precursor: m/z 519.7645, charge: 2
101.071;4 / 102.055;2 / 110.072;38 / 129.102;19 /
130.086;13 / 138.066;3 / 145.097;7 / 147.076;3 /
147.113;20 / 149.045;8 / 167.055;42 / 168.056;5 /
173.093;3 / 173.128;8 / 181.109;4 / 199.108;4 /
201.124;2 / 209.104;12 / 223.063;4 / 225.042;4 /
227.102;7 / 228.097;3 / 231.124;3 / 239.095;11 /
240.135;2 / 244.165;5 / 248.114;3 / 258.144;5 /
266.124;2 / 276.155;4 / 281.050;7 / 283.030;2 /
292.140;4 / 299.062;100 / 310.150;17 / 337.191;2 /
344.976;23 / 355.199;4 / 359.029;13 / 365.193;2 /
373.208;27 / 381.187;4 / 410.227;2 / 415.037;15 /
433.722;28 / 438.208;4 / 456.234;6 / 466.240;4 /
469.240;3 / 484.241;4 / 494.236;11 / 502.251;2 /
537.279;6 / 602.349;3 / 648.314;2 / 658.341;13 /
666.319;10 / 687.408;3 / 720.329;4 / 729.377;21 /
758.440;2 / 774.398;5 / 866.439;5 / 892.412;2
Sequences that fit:
  TAHAGVEPEK, 99%
Mods: none; Precursor error: +0.3 ppm; Bonds covered: 9 of 9; Measured neutral mass: 1037.514 Da; Order not shown by the fragments: none
Fragment ions:
| m/z | ion |
|---|---|
| 110.07 | imm. H |
| 433.72 | y_8^2 |
| 373.21 | y_3 |
| 729.38 | y_7 |
| 147.11 | y_1 |
| 129.10 | y_1-H2O |
| 310.15 | b_3 |
| 658.34 | y_6 |
| 130.09 | y_1-NH3 |
| 209.10 | int. AH |
| 666.32 | b_7 |
| 227.10 | int. EP |
| 145.10 | a_2 |
| 537.28 | b_6 |
| 258.14 | y_2-H2O |
| 866.44 | y_8 |
| 484.24 | y_4-H2O |
| 381.19 | b_4 |
| 355.20 | y_3-H2O |
| 292.14 | b_3-H2O |
| 438.21 | b_5 |
| 276.16 | y_2 |
| 199.11 | int. EP-CO |
| 181.11 | int. AH-CO |
| 173.09 | b_2 |
| 469.24 | y_9^2 |
| 365.19 | y_7^2 |
| 502.25 | y_4 |
| 266.12 | int. HAG |
| 892.41 | b_9 |
| 102.06 | imm. E |
| 648.31 | b_7-H2O |

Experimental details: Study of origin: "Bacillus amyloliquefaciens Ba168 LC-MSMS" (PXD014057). Material from Bacillus amyloliquefaciens was analysed. Recorded for this sample: strain: Ba168 (CGMCC 6462); material: culture supernatant proteins; medium: inorganic nitrogen medium (glucose, ammonium sulfate); time: 72 h; extract: ammonium sulfate precipitate, tryptic digest. Protein cleavage by trypsin. Measured on Q Exactive.